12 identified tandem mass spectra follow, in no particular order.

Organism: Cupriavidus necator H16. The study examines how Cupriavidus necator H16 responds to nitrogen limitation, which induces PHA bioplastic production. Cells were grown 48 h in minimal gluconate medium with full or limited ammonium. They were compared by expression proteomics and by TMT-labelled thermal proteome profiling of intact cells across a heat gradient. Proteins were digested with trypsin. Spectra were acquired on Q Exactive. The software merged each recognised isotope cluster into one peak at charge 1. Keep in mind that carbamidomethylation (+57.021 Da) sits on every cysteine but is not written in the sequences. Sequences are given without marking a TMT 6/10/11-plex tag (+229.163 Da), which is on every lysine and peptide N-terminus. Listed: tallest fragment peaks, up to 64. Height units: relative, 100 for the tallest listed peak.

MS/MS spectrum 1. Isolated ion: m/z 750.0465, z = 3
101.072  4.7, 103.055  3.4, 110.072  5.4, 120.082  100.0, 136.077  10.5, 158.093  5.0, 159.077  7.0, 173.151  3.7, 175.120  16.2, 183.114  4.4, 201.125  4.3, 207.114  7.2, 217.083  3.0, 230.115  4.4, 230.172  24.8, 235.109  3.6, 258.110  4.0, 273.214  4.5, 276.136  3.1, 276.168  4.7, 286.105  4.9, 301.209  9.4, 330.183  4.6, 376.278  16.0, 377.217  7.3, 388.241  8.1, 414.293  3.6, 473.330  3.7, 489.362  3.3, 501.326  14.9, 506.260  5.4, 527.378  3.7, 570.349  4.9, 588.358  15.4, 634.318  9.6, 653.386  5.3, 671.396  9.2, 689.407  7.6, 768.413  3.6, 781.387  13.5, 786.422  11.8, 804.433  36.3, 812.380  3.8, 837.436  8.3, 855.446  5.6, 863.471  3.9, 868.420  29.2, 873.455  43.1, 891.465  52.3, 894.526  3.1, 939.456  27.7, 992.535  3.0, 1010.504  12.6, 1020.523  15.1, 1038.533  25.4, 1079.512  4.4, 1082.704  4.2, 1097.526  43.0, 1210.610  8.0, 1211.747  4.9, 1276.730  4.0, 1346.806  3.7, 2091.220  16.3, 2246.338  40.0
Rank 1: ASLSTDSFISAASFQETTR
Confidence: 0.99
Close rivals: none
Bond coverage: 18 of 18
Peak labels: y1 175.120 | y2 276.168 | y3 377.217 | y4 506.260 | y5 634.318 | y6 781.387 | y7 868.420 | y8 939.456 | y9 1010.504 | y10 1097.526 | y11 1210.610 | b1 301.209 | b2 388.241 | b3 501.326 | b4 588.358 | b5 689.407 | b6 804.433 | b7 891.465 | b8 1038.533 | y1-17 158.093 | y10-18 1079.512 | b4-18 570.349 | b5-18 671.396 | b6-18 786.422 | b7-18 873.455 | b8-18 1020.523 | a1 273.214 | a3 473.330 | a7 863.471 | int SA 159.077 | int SL-18 183.114 | int SL 201.125 | int SF-28 207.114 | int TD 217.083 | int SAA 230.115 | int SF 235.109 | int QE 258.110 | int FQ 276.136 | Q immonium 101.072 | F immonium 120.082 | intact tag 230.172

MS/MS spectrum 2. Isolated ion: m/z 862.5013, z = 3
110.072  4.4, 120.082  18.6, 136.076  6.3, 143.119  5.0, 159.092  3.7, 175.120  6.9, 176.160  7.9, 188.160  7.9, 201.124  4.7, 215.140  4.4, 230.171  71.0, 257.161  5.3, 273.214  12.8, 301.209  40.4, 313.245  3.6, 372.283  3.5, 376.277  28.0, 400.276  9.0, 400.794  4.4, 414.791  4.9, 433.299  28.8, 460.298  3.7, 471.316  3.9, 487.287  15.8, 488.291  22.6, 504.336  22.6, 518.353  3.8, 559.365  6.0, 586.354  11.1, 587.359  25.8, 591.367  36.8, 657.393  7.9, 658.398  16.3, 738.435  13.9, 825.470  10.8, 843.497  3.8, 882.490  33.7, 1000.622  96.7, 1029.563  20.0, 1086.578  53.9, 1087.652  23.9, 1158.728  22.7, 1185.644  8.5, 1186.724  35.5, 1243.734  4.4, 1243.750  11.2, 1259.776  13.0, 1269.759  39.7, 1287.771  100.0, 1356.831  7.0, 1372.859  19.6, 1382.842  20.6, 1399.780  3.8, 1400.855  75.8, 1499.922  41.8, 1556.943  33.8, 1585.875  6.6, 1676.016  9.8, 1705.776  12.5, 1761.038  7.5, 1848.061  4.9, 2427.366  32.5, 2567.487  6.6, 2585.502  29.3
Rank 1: AVAKGDSVTLVGFGSFSAGK
Confidence: 0.99
Close rivals: none
Bond coverage: 18 of 19
Peak labels: y1 376.277 | y2 433.299 | y3 504.336 | y4 591.367 | y5 738.435 | y6 825.470 | y7 882.490 | y8 1029.563 | y9 1086.578 | y10 1185.644 | y12 1399.780 | y14 1585.875 | b1 301.209 | b2 400.276 | b3 471.316 | b4^2 414.791 | b6 1000.622 | b7 1087.652 | b8 1186.724 | b9 1287.771 | b10 1400.855 | b11 1499.922 | b12 1556.943 | b14 1761.038 | b15 1848.061 | b9-18 1269.759 | b10-18 1382.842 | b13-18^2 843.497 | a1 273.214 | a2 372.283 | a8 1158.728 | a9 1259.776 | a10 1372.859 | parent 2585.502 | int VT 201.124 | int TL 215.140 | F immonium 120.082 | intact tag 230.171

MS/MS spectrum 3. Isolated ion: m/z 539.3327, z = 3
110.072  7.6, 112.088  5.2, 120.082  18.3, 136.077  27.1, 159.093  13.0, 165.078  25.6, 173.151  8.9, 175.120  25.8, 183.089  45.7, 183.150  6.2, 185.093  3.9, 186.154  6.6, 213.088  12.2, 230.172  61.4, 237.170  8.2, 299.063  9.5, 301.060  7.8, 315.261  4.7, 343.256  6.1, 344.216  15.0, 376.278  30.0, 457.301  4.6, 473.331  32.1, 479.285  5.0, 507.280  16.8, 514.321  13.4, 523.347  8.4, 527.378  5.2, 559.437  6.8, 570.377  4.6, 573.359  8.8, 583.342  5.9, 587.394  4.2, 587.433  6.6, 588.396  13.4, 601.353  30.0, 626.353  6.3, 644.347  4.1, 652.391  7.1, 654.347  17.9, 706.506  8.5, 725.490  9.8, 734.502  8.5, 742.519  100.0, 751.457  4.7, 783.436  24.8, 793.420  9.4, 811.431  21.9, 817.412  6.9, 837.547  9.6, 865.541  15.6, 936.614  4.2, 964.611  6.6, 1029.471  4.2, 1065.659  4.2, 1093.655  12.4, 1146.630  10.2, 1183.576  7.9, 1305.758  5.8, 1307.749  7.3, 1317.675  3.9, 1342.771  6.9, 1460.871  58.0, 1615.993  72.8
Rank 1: KFMVEFK
Confidence: 0.90
Close rivals: none
Bond coverage: 6 of 6
Peak labels: y1 376.278 | y2 523.347 | y3 652.391 | y4 751.457 | b1 587.433 | b2 734.502 | b3 865.541 | b4 964.611 | b5 1093.655 | a1 559.437 | a2 706.506 | a3 837.547 | a4 936.614 | a5 1065.659 | parent 1615.993 | F immonium 120.082 | intact tag 230.172

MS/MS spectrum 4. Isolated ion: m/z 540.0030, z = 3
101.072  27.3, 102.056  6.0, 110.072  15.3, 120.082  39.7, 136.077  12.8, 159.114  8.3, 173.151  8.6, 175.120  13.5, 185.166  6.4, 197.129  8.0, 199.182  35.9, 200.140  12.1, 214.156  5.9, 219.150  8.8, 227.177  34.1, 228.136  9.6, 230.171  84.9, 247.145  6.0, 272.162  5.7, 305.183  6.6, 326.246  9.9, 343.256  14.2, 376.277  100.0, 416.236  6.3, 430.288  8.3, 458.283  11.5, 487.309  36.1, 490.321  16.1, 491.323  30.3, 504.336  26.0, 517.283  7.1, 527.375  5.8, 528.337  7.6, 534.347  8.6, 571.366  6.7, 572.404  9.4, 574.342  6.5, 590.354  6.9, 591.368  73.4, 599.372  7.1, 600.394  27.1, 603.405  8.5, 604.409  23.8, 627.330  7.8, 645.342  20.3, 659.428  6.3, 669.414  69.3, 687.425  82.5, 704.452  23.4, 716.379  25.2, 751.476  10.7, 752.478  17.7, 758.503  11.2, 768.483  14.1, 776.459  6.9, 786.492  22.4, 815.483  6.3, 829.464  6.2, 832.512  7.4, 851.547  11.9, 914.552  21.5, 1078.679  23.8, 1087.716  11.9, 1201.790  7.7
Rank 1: LSGLSVQISQK
Confidence: 0.99
Close rivals: none
Bond coverage: 10 of 10
Peak labels: y1 376.277 | y2 504.336 | y3 591.368 | y4 704.452 | y5 832.512 | b1 343.256 | b2 430.288 | b3 487.309 | b4 600.394 | b5 687.425 | b6 786.492 | b7 914.552 | y3-17 574.342 | y5-17 815.483 | b5-18 669.414 | b6-18 768.483 | a5 659.428 | a6 758.503 | int VQ-28 200.140 | int VQ 228.136 | Q immonium 101.072 | intact tag 230.171

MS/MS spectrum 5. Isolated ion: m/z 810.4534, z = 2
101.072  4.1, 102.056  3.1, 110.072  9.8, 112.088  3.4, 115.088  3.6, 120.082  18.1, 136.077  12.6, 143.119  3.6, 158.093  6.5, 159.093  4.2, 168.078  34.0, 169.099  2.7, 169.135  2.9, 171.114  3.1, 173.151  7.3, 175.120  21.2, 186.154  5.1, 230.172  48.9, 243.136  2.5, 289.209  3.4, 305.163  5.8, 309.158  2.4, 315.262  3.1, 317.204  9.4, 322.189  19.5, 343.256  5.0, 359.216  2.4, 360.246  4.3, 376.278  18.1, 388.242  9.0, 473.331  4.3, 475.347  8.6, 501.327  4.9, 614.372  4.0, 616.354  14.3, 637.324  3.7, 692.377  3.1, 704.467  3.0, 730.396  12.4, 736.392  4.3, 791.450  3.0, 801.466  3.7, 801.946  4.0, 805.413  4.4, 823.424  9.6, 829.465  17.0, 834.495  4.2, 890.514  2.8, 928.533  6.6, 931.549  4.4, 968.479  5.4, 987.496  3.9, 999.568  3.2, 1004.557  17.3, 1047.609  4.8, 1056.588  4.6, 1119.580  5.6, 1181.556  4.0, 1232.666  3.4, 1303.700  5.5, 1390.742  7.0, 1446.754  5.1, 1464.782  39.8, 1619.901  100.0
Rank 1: SALDNVVAGLEFR
Confidence: 0.99
Close rivals: none
Bond coverage: 11 of 12
Peak labels: y1 175.120 | y2 322.189 | y6 692.377 | y7 791.450 | y8 890.514 | y9 1004.557 | y10 1119.580 | y11 1232.666 | y12 1303.700 | b1 317.204 | b2 388.242 | b3 501.327 | b4 616.354 | b5 730.396 | b6 829.465 | b7 928.533 | b8 999.568 | b9 1056.588 | y1-17 158.093 | y2-17 305.163 | a1 289.209 | a2 360.246 | a3 473.331 | a6 801.466 | parent-17^2 801.946 | parent 1619.901 | E immonium 102.056 | R-17 immonium 112.088 | F immonium 120.082 | intact tag 230.172

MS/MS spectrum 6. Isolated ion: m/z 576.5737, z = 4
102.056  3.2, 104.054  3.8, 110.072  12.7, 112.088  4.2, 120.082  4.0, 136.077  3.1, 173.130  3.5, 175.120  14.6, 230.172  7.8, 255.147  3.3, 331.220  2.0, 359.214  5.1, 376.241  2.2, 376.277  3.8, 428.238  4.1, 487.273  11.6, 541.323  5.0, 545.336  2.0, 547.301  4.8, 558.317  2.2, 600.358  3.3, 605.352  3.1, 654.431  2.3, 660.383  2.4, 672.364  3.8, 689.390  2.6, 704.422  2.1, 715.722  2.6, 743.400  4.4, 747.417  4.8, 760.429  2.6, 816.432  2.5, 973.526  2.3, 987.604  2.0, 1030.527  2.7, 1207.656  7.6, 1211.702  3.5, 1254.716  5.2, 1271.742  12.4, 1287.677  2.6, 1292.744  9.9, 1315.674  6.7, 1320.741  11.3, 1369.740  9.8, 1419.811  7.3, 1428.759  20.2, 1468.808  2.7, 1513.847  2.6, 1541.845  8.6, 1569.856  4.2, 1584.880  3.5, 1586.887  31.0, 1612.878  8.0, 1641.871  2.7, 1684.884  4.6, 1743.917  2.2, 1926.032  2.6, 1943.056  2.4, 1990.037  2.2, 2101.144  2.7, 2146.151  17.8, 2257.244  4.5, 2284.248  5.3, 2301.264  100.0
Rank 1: WDKFDGLVHSIGFAPR
Confidence: 0.90
Close rivals: none
Bond coverage: 7 of 15
Peak labels: y1 175.120 | y5 547.301 | y6 660.383 | y7 747.417 | b6 1207.656 | b7 1320.741 | b8 1419.811 | y2-17 255.147 | b13-18 1943.056 | a7 1292.744 | H immonium 110.072 | R-17 immonium 112.088 | F immonium 120.082 | intact tag 230.172

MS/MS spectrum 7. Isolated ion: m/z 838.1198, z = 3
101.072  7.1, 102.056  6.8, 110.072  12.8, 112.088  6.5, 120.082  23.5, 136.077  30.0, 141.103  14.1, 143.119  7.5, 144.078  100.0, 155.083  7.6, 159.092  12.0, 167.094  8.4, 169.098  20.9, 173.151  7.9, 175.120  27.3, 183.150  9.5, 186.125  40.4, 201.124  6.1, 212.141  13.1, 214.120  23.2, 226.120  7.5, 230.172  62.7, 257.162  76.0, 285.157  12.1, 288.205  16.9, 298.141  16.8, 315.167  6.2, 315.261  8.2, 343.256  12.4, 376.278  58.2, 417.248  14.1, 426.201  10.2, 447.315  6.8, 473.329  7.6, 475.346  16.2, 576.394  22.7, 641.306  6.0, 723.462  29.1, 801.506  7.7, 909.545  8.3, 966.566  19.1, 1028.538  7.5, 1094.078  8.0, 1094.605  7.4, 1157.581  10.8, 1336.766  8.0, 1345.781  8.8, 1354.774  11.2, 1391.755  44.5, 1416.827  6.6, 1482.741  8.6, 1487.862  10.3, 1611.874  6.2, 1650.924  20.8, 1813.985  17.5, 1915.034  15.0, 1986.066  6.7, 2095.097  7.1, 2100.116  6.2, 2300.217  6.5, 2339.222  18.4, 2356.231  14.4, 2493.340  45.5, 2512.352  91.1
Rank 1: IM[Oxidation]DVLGRPIDEAGPIASDELR
Confidence: 0.90
Close rivals: none
Bond coverage: 7 of 20
Peak labels: y1 175.120 | y2 288.205 | y3 417.248 | y10 1028.538 | y11 1157.581 | y14 1482.741 | b1 343.256 | a1 315.261 | parent 2512.352 | E immonium 102.056 | R-17 immonium 112.088 | intact tag 230.172

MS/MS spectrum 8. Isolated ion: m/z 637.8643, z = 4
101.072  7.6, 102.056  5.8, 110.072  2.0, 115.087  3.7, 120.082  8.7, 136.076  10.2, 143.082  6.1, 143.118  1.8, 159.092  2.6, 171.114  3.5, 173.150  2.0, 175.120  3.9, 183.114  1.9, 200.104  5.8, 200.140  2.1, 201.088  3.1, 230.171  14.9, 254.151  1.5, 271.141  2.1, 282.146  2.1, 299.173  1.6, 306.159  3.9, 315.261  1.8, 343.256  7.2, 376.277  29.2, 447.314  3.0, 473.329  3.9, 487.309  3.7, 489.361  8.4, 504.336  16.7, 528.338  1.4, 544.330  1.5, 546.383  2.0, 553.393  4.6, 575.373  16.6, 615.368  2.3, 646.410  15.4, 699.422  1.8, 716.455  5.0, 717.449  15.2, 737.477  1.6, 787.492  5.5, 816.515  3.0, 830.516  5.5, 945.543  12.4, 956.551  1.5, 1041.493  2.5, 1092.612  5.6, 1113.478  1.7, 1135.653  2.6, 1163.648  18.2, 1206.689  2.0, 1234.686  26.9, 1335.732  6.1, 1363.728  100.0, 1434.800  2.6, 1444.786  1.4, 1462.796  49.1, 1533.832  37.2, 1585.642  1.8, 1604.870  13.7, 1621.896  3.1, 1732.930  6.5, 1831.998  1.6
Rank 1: KQDDFAAEVAAQVAAAQK
Confidence: 0.99
Close rivals: none
Bond coverage: 15 of 17
Peak labels: y1 376.277 | y2 504.336 | y3 575.373 | y4 646.410 | y5 717.449 | y6 816.515 | b3 830.516 | b4 945.543 | b5 1092.612 | b6 1163.648 | b7 1234.686 | b8 1363.728 | b9 1462.796 | b10 1533.832 | b11 1604.870 | b12 1732.930 | b13 1831.998 | y2-17 487.309 | b9-18 1444.786 | a6 1135.653 | a7 1206.689 | a8 1335.732 | a9 1434.800 | int AA-28 115.087 | int AA 143.082 | int VA-28 143.118 | int VA 171.114 | int AQ 200.104 | int AE 201.088 | int AAQ 271.141 | int AQV 299.173 | Q immonium 101.072 | E immonium 102.056 | F immonium 120.082 | intact tag 230.171

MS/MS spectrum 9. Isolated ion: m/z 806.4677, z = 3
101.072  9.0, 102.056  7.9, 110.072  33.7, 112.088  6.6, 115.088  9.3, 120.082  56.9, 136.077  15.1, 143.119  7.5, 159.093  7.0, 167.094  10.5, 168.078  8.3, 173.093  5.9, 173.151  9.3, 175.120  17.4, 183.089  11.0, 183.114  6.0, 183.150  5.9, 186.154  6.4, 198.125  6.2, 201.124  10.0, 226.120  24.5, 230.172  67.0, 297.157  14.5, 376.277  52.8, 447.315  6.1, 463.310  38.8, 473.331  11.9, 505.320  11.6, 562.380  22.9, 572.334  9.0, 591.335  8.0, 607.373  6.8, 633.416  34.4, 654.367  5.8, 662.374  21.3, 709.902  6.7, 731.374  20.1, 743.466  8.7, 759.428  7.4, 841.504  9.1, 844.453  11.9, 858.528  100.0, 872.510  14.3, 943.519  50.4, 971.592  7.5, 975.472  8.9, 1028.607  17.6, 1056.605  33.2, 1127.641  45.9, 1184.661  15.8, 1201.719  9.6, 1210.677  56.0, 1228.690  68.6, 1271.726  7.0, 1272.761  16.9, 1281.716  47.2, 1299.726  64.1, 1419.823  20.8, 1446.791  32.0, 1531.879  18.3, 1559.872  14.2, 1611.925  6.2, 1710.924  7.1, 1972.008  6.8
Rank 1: RADGSLNLATAFLPQAVSK
Confidence: 0.99
Close rivals: none
Bond coverage: 13 of 18
Peak labels: y1 376.277 | y2 463.310 | y3 562.380 | y4 633.416 | y6 858.528 | y17^3 654.367 | b3 572.334 | b7 943.519 | b8 1056.605 | b9 1127.641 | b10 1228.690 | b11 1299.726 | b12 1446.791 | b13 1559.872 | y5-18 743.466 | y6-17 841.504 | y10-18 1272.761 | b10-18 1210.677 | b11-18 1281.716 | a8 1028.607 | a11 1271.726 | a13 1531.879 | int AT 173.093 | int SL-18 183.114 | int PQ-28 198.125 | int SL 201.124 | int PQ 226.120 | int PQA 297.157 | Q immonium 101.072 | R-17 immonium 112.088 | F immonium 120.082 | intact tag 230.172

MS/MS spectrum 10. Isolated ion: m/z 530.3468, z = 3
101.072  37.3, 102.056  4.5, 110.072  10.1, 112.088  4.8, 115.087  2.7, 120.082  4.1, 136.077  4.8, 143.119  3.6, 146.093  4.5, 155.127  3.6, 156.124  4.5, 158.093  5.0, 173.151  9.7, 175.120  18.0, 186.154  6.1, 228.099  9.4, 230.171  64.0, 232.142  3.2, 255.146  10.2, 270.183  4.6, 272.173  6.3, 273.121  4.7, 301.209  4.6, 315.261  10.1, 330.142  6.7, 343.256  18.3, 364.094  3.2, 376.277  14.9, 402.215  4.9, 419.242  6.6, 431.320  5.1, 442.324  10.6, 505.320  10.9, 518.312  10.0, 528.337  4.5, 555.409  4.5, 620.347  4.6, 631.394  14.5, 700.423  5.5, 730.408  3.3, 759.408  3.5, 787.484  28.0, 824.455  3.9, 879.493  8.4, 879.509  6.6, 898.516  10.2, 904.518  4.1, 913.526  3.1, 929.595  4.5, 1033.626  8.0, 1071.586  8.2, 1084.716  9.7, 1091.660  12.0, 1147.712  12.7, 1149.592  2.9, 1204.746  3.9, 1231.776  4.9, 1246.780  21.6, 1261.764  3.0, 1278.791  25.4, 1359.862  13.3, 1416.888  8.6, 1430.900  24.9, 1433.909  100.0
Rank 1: IVIGKDEK
Confidence: 0.98
Close rivals: none
Bond coverage: 6 of 7
Peak labels: y1 376.277 | y2 505.320 | y3 620.347 | y6 1147.712 | y7 1246.780 | b1 343.256 | b2 442.324 | b3 555.409 | b6 1084.716 | a1 315.261 | E immonium 102.056 | intact tag 230.171

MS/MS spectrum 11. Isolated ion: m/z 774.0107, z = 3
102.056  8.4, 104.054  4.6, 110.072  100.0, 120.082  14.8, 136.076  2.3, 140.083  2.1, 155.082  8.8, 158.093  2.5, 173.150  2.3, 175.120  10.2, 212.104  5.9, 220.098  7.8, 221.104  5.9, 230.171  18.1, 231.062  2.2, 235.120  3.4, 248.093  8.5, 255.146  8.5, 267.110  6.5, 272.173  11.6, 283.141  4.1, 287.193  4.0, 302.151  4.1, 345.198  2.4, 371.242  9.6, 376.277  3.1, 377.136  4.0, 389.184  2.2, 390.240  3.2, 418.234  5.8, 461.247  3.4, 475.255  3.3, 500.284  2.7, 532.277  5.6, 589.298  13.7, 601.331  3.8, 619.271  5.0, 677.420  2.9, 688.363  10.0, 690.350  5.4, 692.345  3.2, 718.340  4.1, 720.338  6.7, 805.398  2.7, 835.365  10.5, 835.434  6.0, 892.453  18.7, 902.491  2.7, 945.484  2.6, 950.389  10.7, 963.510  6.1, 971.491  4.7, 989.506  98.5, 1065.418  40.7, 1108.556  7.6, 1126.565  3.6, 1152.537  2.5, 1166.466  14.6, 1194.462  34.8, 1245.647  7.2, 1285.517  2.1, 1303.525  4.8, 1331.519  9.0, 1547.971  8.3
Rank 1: GMGGGMDDDEHPGFSTEVPR
Confidence: 0.99
Close rivals: none
Bond coverage: 19 of 19
Peak labels: y1 175.120 | y2 272.173 | y3 371.242 | y4 500.284 | y5 601.331 | y6 688.363 | y7 835.434 | y8 892.453 | y9 989.506 | y10 1126.565 | b1 287.193 | b2 418.234 | b3 475.255 | b4 532.277 | b5 589.298 | b6 720.338 | b7 835.365 | b8 950.389 | b9 1065.418 | b10 1194.462 | b11 1331.519 | y1-17 158.093 | y2-17 255.146 | y9-18 971.491 | y10-18 1108.556 | a2 390.240 | a6 692.345 | a10 1166.466 | a11 1303.525 | int PG 155.082 | int DD 231.062 | int HP 235.120 | int EH 267.110 | int PGF 302.151 | int PGFS 389.184 | int PGFSTE 619.271 | E immonium 102.056 | M immonium 104.054 | H immonium 110.072 | F immonium 120.082 | intact tag 230.171

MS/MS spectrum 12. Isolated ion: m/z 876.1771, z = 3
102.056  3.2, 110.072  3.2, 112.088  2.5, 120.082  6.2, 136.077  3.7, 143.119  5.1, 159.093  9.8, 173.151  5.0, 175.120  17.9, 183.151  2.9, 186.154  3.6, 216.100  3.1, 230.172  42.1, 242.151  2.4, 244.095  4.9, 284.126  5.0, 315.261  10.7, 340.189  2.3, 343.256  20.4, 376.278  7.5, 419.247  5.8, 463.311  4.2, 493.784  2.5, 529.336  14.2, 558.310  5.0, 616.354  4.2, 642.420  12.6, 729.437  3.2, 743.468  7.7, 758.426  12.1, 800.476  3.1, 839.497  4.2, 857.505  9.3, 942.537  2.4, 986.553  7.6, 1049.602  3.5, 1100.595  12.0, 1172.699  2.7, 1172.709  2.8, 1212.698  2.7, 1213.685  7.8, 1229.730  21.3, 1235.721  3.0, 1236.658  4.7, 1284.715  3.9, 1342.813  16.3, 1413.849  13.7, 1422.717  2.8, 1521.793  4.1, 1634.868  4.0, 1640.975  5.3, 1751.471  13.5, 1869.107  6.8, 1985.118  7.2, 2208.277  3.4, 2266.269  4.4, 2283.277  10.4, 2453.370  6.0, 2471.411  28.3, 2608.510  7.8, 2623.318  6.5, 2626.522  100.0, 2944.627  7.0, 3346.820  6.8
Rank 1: LWLTNENLALGGKPLEMIR
Confidence: 0.99
Close rivals: none
Bond coverage: 14 of 18
Peak labels: y1 175.120 | y3 419.247 | y6 758.426 | y8 1172.699 | y9 1229.730 | y10 1342.813 | y11 1413.849 | y13 1640.975 | y15^2 942.537 | y16 1985.118 | y17^2 1049.602 | b1 343.256 | b2 529.336 | b3 642.420 | b4 743.468 | b5 857.505 | b6 986.553 | b7 1100.595 | b8 1213.685 | b9 1284.715 | b13 1869.107 | b16 2208.277 | y9-17 1212.698 | y18-18 2266.269 | b5-18 839.497 | a1 315.261 | parent 2626.522 | int TN 216.100 | int ALG 242.151 | int NE 244.095 | int PLE 340.189 | E immonium 102.056 | R-17 immonium 112.088 | W immonium 159.093 | intact tag 230.172